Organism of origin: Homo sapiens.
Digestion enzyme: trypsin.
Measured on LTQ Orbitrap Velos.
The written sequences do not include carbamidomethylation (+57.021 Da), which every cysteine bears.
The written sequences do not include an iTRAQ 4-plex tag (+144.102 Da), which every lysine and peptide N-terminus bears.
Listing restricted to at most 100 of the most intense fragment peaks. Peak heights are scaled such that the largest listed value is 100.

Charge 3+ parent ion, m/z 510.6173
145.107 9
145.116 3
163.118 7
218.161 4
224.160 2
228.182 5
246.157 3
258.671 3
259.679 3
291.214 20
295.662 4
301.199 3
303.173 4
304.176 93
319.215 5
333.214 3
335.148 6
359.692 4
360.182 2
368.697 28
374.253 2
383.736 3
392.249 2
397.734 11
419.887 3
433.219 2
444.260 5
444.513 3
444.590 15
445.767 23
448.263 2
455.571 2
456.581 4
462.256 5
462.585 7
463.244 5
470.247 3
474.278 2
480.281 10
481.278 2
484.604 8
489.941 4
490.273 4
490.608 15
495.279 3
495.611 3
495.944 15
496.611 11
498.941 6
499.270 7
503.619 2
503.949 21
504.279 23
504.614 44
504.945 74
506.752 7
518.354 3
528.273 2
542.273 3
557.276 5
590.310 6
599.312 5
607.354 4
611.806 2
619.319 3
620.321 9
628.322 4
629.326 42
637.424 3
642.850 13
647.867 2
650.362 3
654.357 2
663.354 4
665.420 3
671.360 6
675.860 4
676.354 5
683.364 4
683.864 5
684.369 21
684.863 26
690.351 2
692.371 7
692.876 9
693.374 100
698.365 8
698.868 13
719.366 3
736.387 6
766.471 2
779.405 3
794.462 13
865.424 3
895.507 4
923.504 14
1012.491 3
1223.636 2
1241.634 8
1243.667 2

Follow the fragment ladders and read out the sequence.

A precursor at m/z 510.6173 with charge 3+ means a neutral mass of 1528.830 Da.

The y series is read from the C-terminus and starts from water plus a proton (19.018):
y1 291.214: +272.196 = K(+144.10)
y(n) 736.387: +445.173 = an unassigned stretch
y(n) 865.424: +129.037 = E
y(n) 1012.491: +147.067 = F
MH+ minus the last y ion: 517.35 = maybe K(+144.10) + T, after taking off the terminal +144.10; order not shown

b series, reading in from the N-terminus, initial value a proton (1.007):
b1 246.157: +245.150 = T with the terminal +144.10
b2 518.354: +272.197 = K(+144.10)
b3 665.420: +147.066 = F
b4 794.462: +129.042 = E
b5 923.504: +129.042 = E
MH+ - H2O - last b ion: 588.32 = an unassigned stretch

From b 923.504, y 291.214 and the neutral mass: 316.13 = maybe C(+57.02) + R; order not shown

From these steps alone: TKFEE[gap 316.13]K.

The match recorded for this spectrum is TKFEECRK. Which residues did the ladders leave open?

- C[+57.0215]R: calculated 316.132, observed 316.13
Total: 1528.840 Da calculated, 1528.830 Da from the precursor.

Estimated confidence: confident
Annotation:
ion	m/z
y3++	304.176
parent-NH3+++	504.945
parent-H2O+++	504.614
y4++	368.697
y1+	291.214
b5+	923.504
b4+	794.462
y7++	642.850
b4++	397.734
b7++	620.321
y6++	506.752
y4+	736.387
b5++	462.256
a1+	218.161
y3-NH3++	295.662
a5+	895.507
y4-H2O++	359.692
b3++	333.214
b3+	665.420
y6+	1012.491
y4-NH3+	719.366
b6++	542.273
b2+	518.354
b1+	246.157
b2++	259.679
a3+	637.424
y5+	865.424
a4+	766.471
y2++	224.160
y5++	433.219
y4-NH3++	360.182
b7-NH3++	611.806